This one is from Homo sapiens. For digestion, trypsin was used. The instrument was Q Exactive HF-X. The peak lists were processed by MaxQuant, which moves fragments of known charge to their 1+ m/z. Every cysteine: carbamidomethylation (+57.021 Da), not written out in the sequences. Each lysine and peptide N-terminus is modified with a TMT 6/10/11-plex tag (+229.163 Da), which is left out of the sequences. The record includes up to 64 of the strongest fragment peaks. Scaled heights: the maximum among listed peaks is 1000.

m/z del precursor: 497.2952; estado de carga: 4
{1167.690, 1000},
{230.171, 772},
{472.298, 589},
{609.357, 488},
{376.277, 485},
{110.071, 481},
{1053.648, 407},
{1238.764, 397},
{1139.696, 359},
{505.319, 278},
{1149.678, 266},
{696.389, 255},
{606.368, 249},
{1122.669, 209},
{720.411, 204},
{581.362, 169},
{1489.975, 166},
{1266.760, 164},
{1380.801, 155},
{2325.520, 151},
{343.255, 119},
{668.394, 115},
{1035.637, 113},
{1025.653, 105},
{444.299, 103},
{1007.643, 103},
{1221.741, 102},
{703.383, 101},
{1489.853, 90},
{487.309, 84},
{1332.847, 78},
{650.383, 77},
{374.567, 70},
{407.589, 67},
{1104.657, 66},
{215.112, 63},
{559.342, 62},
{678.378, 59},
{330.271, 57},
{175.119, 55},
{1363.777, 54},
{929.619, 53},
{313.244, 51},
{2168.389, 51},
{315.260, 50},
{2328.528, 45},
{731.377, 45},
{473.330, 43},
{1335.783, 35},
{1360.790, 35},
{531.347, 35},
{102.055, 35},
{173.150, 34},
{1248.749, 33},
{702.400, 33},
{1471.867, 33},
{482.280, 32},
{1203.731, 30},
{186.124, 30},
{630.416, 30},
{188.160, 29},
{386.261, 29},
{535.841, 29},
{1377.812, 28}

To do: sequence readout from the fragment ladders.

For precursor m/z 497.2952 and charge 4+: neutral mass 1985.152 Da.

y series, read from the C-terminus, starting from water plus a proton (19.018):
y1 376.277: +357.259 = K(+229.16)
y2 505.319: +129.042 = E
y3 606.368: +101.049 = T
y4 720.411: +114.043 = N
y 1377.812: +657.401 = a gap (residues unknown)
Interval from the last y ion to the full peptide (MH+): 608.35 = a gap (residues unknown)

b ladder as read from the N-terminus, with a proton (1.007) as the base:
b1 343.255: +342.248 = L/I with the terminal +229.16
b2 472.298: +129.043 = E
b3 609.357: +137.059 = H
b4 696.389: +87.032 = S
b5 1053.648: +357.259 = K(+229.16)
b6 1167.690: +114.042 = N
b7 1266.760: +99.070 = V
b8 1380.801: +114.041 = N
MH+ less water exceeds the last b ion by 587.35, corresponding to a gap (residues unknown)

Record: peptide LEHSKNVNTEK, matched; mass 1985.151 Da, calculated. The masses do not tell L from I, so that choice is not read from the ladders.

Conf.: 0.99
Annotated peaks:
  376.277 y1 +K
  505.319 y2 +E
  606.368 y3 +T
  720.411 y4 +N
  1377.812 y8
  343.255 b1 +L
  472.298 b2 +E
  609.357 b3 +H
  696.389 b4 +S
  1053.648 b5 +K
  1167.690 b6 +N
  1266.760 b7 +V
  1380.801 b8 +N
  487.309 y2-H2O
  702.400 y4-H2O
  703.383 y4-NH3
  1360.790 y8-NH3
  678.378 b4-H2O
  1035.637 b5-H2O
  1149.678 b6-H2O
  1248.749 b7-H2O
  1363.777 b8-NH3
  315.260 a1
  444.299 a2
  581.362 a3
  668.394 a4
  1025.653 a5
  1139.696 a6
  1238.764 a7
  559.342 int(SKN)
  102.055 immonium E
  110.071 immonium H
  230.171 tag ion